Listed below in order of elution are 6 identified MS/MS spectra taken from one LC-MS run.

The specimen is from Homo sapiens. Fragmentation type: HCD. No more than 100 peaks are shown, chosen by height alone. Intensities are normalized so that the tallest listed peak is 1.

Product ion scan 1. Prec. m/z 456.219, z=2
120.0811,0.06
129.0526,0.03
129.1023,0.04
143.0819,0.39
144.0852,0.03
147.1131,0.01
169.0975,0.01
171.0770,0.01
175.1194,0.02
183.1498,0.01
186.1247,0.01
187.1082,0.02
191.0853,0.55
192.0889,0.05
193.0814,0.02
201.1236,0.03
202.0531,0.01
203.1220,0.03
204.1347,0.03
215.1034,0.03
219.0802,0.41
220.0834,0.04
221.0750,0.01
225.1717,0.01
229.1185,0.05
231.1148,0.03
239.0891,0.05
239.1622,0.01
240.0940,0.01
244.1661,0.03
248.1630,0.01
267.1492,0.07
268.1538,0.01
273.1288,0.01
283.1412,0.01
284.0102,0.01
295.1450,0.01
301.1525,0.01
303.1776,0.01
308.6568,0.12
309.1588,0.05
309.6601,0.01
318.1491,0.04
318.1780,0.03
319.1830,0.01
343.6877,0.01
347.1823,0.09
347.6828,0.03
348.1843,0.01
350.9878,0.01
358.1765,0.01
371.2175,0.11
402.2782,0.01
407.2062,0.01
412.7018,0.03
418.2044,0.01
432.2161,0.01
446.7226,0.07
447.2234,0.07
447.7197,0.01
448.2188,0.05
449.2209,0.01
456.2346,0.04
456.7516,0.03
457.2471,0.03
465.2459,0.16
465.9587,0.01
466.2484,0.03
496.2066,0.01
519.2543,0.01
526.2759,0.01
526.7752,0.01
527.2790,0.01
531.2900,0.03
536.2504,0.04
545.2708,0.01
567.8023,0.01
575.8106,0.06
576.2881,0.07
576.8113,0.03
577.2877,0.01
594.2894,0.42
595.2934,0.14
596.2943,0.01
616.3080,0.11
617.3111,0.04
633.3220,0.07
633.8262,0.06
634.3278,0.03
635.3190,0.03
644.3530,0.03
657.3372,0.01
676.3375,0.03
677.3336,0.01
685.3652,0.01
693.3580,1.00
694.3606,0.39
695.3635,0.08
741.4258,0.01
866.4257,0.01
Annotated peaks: {"120.0811": "Imm-F", "129.1023": "y1-H2O", "147.1131": "y1", "186.1247": "y2-H2O", "187.1082": "y2-NH3", "191.0853": "a2", "192.0889": "a2 isotope", "201.1236": "int VE-CO", "203.1220": "int MV-CO", "204.1347": "y2", "219.0802": "b2", "220.0834": "b2 isotope", "229.1185": "int VE", "231.1148": "int MV", "301.1525": "y3-NH3", "318.1491": "b3", "318.1780": "y3", "319.1830": "y3 isotope", "347.1823": "y6++", "347.6828": "y6++ isotope", "348.1843": "y6++ 2nd isotope", "412.7018": "y7++", "448.2188": "y4-NH3", "449.2209": "y4-NH3 isotope", "465.2459": "y4", "466.2484": "y4 isotope", "594.2894": "y5", "595.2934": "y5 isotope", "596.2943": "y5 2nd isotope", "676.3375": "y6-NH3", "693.3580": "y6", "694.3606": "y6 isotope", "695.3635": "y6 2nd isotope"}
Candidate sequences: {"SMVEFNGK": "99%"}
Calculated monoisotopic mass: 910.4219 Da

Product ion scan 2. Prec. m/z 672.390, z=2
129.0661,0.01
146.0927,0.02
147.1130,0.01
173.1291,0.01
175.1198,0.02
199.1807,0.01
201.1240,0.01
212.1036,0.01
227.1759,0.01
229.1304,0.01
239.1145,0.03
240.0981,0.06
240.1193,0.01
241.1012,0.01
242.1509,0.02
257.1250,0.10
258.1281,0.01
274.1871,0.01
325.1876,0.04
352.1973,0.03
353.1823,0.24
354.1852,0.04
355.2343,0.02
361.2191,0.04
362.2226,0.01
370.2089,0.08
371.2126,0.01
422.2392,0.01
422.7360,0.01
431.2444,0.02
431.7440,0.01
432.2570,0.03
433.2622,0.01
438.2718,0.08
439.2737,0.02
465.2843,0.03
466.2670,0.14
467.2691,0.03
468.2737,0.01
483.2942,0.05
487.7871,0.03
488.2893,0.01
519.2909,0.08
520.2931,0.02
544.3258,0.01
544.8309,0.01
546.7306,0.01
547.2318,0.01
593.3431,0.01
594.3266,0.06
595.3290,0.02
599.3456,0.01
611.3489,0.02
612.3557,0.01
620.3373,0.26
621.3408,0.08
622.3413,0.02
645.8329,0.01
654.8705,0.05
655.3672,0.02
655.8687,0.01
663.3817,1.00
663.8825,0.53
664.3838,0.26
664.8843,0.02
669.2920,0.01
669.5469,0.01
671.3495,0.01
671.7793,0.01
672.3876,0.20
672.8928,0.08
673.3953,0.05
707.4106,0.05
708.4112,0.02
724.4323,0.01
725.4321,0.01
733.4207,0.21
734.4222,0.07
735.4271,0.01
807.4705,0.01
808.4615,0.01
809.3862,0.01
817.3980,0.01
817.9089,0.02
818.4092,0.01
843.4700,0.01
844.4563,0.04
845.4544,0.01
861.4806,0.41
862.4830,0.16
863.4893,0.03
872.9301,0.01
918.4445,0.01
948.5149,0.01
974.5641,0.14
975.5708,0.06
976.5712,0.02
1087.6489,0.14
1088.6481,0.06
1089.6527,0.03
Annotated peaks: {"175.1198": "y1", "199.1807": "int LI-CO", "227.1759": "int LI", "229.1304": "a2", "239.1145": "b2-H2O", "240.0981": "b2-NH3", "240.1193": "b2-H2O isotope", "241.1012": "b2-NH3 isotope", "242.1509": "int QL", "257.1250": "b2", "258.1281": "b2 isotope", "274.1871": "y2", "352.1973": "b3-H2O", "353.1823": "b3-NH3", "354.1852": "b3-NH3 isotope", "355.2343": "int QLI", "361.2191": "y3", "362.2226": "y3 isotope", "370.2089": "b3", "371.2126": "b3 isotope", "422.2392": "y8-H2O++", "431.2444": "y8++", "431.7440": "y8++ isotope", "432.2570": "y4", "433.2622": "y4 isotope", "465.2843": "b4-H2O", "466.2670": "b4-NH3", "467.2691": "b4-NH3 isotope", "468.2737": "b4-NH3 2nd isotope", "483.2942": "b4", "487.7871": "y9++", "488.2893": "y9++ isotope", "519.2909": "y5", "520.2931": "y5 isotope", "544.3258": "y10++", "544.8309": "y10++ isotope", "593.3431": "b5-H2O", "594.3266": "b5-NH3", "595.3290": "b5-NH3 isotope", "611.3489": "b5", "612.3557": "b5 isotope", "620.3373": "y6", "621.3408": "y6 isotope", "622.3413": "y6 2nd isotope", "663.3817": "precursor-H2O++", "663.8825": "precursor-H2O++ isotope", "664.3838": "precursor-H2O++ 2nd isotope", "664.8843": "precursor-H2O++ 3rd isotope", "672.3876": "precursor++", "672.8928": "precursor++ isotope", "673.3953": "precursor++ 2nd isotope", "707.4106": "b6-NH3", "708.4112": "b6-NH3 isotope", "724.4323": "b6", "725.4321": "b6 isotope", "733.4207": "y7", "734.4222": "y7 isotope", "735.4271": "y7 2nd isotope", "807.4705": "b7-H2O", "808.4615": "b7-NH3", "843.4700": "y8-H2O", "844.4563": "y8-NH3", "845.4544": "y8-NH3 isotope", "861.4806": "y8", "862.4830": "y8 isotope", "863.4893": "y8 2nd isotope", "974.5641": "y9", "975.5708": "y9 isotope", "976.5712": "y9 2nd isotope", "1087.6489": "y10", "1088.6481": "y10 isotope", "1089.6527": "y10 2nd isotope"}
Candidate sequences: {"QQLIQITSASVR": "99%"}
Calculated monoisotopic mass: 1342.7569 Da

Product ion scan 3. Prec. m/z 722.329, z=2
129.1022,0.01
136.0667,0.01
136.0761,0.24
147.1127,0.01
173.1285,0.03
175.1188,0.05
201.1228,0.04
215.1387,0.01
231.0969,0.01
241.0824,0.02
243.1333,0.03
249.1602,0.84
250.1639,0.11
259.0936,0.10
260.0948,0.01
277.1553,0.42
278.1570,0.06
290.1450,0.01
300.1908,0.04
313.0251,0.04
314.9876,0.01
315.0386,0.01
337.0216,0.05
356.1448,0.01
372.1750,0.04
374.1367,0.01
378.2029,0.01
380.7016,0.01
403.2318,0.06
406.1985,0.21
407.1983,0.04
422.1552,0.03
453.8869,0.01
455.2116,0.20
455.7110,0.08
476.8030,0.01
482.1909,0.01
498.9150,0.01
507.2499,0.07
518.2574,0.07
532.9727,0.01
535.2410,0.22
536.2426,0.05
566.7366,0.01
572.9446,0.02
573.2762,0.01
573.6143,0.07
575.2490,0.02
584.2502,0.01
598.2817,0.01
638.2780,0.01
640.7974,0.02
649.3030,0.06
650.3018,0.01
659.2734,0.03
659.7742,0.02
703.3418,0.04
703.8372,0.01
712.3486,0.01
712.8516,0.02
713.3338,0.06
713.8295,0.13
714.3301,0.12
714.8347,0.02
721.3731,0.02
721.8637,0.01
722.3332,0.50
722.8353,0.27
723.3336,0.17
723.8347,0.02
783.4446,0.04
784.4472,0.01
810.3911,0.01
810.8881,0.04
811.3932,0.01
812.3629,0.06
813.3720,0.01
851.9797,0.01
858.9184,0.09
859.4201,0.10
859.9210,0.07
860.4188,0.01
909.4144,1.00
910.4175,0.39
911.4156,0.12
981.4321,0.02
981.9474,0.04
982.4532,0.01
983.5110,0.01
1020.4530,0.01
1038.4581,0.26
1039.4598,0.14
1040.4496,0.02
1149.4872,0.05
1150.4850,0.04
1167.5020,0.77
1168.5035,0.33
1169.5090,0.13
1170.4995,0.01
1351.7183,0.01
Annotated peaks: {"136.0761": "Imm-Y", "175.1188": "y1", "215.1387": "int IE-CO", "231.0969": "int EE-CO", "241.0824": "int EE-H2O", "243.1333": "int IE", "249.1602": "a2", "250.1639": "a2 isotope", "259.0936": "int EE", "260.0948": "int EE isotope", "277.1553": "b2", "278.1570": "b2 isotope", "290.1450": "y2", "356.1448": "int EEP", "372.1750": "int IEE", "378.2029": "a3", "403.2318": "y3", "406.1985": "b3", "407.1983": "b3 isotope", "455.2116": "y7++", "455.7110": "y7++ isotope", "507.2499": "a4", "518.2574": "y4", "535.2410": "b4", "536.2426": "b4 isotope", "575.2490": "y9-H2O++", "584.2502": "y9++", "640.7974": "y10++", "649.3030": "y5", "650.3018": "y5 isotope", "722.3332": "precursor++", "722.8353": "precursor++ isotope", "723.3336": "precursor++ 2nd isotope", "723.8347": "precursor++ 3rd isotope", "812.3629": "y6", "813.3720": "y6 isotope", "909.4144": "y7", "910.4175": "y7 isotope", "911.4156": "y7 2nd isotope", "1020.4530": "y8-H2O", "1038.4581": "y8", "1039.4598": "y8 isotope", "1149.4872": "y9-H2O", "1150.4850": "y9-H2O isotope", "1167.5020": "y9", "1168.5035": "y9 isotope", "1169.5090": "y9 2nd isotope"}
Candidate sequences: {"YIEEPYMDIDR": "99%"}
Calculated monoisotopic mass: 1442.6388 Da

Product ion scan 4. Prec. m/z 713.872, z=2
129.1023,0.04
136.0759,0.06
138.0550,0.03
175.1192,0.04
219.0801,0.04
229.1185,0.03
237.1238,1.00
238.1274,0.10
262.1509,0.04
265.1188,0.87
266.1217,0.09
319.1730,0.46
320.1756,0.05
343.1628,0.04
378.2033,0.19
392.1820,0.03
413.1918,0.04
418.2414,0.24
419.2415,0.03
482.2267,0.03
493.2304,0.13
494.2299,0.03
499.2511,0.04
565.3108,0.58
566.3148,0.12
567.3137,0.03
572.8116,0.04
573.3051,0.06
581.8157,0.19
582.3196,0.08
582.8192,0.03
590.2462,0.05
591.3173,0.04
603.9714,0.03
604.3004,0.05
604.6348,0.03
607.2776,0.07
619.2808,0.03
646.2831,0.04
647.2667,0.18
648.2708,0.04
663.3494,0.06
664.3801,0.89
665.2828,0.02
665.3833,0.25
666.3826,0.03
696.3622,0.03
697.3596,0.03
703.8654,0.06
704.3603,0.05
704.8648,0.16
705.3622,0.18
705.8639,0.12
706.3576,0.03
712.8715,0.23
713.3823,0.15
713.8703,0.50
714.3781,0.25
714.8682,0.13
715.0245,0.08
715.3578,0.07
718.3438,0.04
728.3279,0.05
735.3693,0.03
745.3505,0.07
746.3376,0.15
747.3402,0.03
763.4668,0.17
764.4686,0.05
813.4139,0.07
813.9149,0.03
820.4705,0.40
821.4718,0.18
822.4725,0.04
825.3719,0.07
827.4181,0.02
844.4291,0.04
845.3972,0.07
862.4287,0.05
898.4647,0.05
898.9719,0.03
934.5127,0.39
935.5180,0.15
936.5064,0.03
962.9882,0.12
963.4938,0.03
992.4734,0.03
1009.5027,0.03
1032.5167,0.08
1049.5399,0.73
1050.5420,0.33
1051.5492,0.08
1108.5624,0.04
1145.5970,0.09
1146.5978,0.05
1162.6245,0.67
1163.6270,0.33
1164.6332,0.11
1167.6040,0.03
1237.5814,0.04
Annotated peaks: {"136.0759": "Imm-Y", "175.1192": "y1", "229.1185": "int LD", "237.1238": "a2", "238.1274": "a2 isotope", "262.1509": "y2", "265.1188": "b2", "266.1217": "b2 isotope", "319.1730": "y3", "320.1756": "y3 isotope", "343.1628": "int LDN", "378.2033": "b3", "392.1820": "int YLD", "418.2414": "y4", "419.2415": "y4 isotope", "493.2304": "b4", "494.2299": "b4 isotope", "565.3108": "y5", "566.3148": "y5 isotope", "567.3137": "y5 2nd isotope", "572.8116": "y11-H2O++", "573.3051": "y11-NH3++", "581.8157": "y11++", "582.3196": "y11++ isotope", "582.8192": "y11++ 2nd isotope", "590.2462": "b5-NH3", "607.2776": "b5", "646.2831": "b6-H2O", "647.2667": "b6-NH3", "648.2708": "b6-NH3 isotope", "663.3494": "y12++", "664.3801": "y6", "665.3833": "y6 isotope", "666.3826": "y6 2nd isotope", "704.8648": "precursor-H2O++", "705.3622": "precursor-NH3++", "705.8639": "precursor-NH3++ isotope", "713.8703": "precursor++", "714.3781": "precursor++ isotope", "745.3505": "b7-H2O", "746.3376": "b7-NH3", "747.3402": "b7-NH3 isotope", "820.4705": "y8", "821.4718": "y8 isotope", "822.4725": "y8 2nd isotope", "844.4291": "b8-H2O", "862.4287": "b8", "934.5127": "y9", "935.5180": "y9 isotope", "992.4734": "b9-NH3", "1009.5027": "b9", "1032.5167": "y10-NH3", "1049.5399": "y10", "1050.5420": "y10 isotope", "1051.5492": "y10 2nd isotope", "1108.5624": "b10", "1145.5970": "y11-NH3", "1146.5978": "y11-NH3 isotope", "1162.6245": "y11", "1163.6270": "y11 isotope", "1164.6332": "y11 2nd isotope"}
Candidate sequences: {"TYLDNGVVFVGSR": "99%"}
Calculated monoisotopic mass: 1425.7252 Da

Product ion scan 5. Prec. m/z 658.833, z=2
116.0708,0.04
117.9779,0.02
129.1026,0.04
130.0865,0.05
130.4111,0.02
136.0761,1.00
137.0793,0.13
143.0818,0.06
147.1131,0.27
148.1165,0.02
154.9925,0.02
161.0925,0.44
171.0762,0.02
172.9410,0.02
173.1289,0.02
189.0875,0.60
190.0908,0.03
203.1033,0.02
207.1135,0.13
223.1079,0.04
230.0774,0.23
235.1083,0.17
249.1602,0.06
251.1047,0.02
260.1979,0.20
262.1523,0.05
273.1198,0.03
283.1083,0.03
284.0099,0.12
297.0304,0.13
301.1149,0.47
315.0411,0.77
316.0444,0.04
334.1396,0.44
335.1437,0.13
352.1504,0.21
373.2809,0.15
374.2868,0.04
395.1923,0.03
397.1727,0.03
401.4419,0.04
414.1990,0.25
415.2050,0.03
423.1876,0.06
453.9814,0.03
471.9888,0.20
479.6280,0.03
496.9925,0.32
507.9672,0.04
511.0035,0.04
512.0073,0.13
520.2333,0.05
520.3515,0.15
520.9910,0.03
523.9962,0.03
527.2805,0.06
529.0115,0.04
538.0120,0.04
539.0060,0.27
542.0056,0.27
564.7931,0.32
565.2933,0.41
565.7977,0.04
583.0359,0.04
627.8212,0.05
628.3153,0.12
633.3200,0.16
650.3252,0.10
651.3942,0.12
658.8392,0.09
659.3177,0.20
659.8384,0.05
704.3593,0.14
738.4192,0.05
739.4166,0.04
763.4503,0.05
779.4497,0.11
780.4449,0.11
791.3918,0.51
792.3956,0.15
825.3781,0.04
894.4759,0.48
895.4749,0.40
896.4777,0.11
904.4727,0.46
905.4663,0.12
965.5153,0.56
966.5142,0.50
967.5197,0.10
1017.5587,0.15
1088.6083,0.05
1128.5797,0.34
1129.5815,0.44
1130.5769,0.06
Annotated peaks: {"129.1026": "y1-H2O", "130.0865": "y1-NH3", "136.0761": "Imm-Y", "137.0793": "Imm-Y isotope", "147.1131": "y1", "148.1165": "y1 isotope", "161.0925": "a2", "171.0762": "b2-H2O", "189.0875": "b2", "190.0908": "b2 isotope", "207.1135": "int YA-CO", "223.1079": "int SY-CO", "235.1083": "int YA", "251.1047": "int SY", "260.1979": "y2", "334.1396": "b3-H2O", "335.1437": "b3-H2O isotope", "352.1504": "b3", "373.2809": "y3", "374.2868": "y3 isotope", "395.1923": "a4", "423.1876": "b4", "520.3515": "y4", "564.7931": "y9++", "565.2933": "y9++ isotope", "565.7977": "y9++ 2nd isotope", "650.3252": "precursor-NH3++", "651.3942": "y5", "779.4497": "y6", "894.4759": "y7", "895.4749": "y7 isotope", "896.4777": "y7 2nd isotope", "965.5153": "y8", "966.5142": "y8 isotope", "967.5197": "y8 2nd isotope", "1128.5797": "y9", "1129.5815": "y9 isotope", "1130.5769": "y9 2nd isotope"}
Candidate sequences: {"TSYADQMFLLK": "99%"}
Calculated monoisotopic mass: 1315.6482 Da

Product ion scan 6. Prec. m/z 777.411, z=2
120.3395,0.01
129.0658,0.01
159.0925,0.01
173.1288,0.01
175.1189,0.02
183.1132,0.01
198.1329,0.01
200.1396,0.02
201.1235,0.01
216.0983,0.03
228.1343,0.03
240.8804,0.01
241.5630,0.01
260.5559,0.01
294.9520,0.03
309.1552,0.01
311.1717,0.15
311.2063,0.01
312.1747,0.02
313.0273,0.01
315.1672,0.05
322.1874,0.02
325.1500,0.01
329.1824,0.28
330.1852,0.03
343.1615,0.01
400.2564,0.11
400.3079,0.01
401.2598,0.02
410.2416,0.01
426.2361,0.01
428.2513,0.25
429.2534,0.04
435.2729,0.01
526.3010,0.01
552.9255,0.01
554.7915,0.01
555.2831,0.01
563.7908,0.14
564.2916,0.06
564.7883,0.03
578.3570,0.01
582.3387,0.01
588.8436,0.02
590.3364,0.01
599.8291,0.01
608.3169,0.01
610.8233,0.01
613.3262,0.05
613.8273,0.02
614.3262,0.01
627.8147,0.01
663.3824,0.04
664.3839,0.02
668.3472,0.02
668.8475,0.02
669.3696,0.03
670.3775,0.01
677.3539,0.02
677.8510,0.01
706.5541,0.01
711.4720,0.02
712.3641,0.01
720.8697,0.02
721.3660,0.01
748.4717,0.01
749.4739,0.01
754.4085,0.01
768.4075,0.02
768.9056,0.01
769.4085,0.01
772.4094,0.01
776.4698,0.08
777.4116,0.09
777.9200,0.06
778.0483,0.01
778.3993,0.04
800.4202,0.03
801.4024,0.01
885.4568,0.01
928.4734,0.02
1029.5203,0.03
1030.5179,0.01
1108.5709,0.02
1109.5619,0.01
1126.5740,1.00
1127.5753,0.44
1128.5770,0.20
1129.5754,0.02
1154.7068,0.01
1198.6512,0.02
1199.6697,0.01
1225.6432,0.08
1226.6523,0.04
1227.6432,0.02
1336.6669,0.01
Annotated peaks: {"173.1288": "a2", "175.1189": "y1", "183.1132": "b2-H2O", "200.1396": "int QV-CO", "201.1235": "b2", "216.0983": "int SQ", "228.1343": "int QV", "311.1717": "b3-H2O", "312.1747": "b3-H2O isotope", "315.1672": "int SQV", "322.1874": "y2", "329.1824": "b3", "330.1852": "b3 isotope", "400.2564": "a4", "401.2598": "a4 isotope", "410.2416": "b4-H2O", "426.2361": "int QVPT", "428.2513": "b4", "429.2534": "b4 isotope", "435.2729": "y3", "563.7908": "y9++", "564.2916": "y9++ isotope", "564.7883": "y9++ 2nd isotope", "582.3387": "y4", "613.3262": "y10++", "613.8273": "y10++ isotope", "614.3262": "y10++ 2nd isotope", "668.3472": "y11-H2O++", "668.8475": "y11-H2O++ isotope", "669.3696": "y5", "670.3775": "y5 isotope", "677.3539": "y11++", "677.8510": "y11++ isotope", "712.3641": "y12-NH3++", "720.8697": "y12++", "721.3660": "y12++ isotope", "754.4085": "b7", "768.4075": "precursor-H2O++", "768.9056": "precursor-H2O++ isotope", "777.4116": "precursor++", "777.9200": "precursor++ isotope", "800.4202": "y6", "885.4568": "b8", "928.4734": "y7", "1029.5203": "y8", "1030.5179": "y8 isotope", "1108.5709": "y9-H2O", "1126.5740": "y9", "1127.5753": "y9 isotope", "1128.5770": "y9 2nd isotope", "1129.5754": "y9 3rd isotope", "1225.6432": "y10", "1226.6523": "y10 isotope", "1336.6669": "y11-NH3"}
Candidate sequences: {"ISQVPTQMSFLFR": "99%"}
Calculated monoisotopic mass: 1552.8072 Da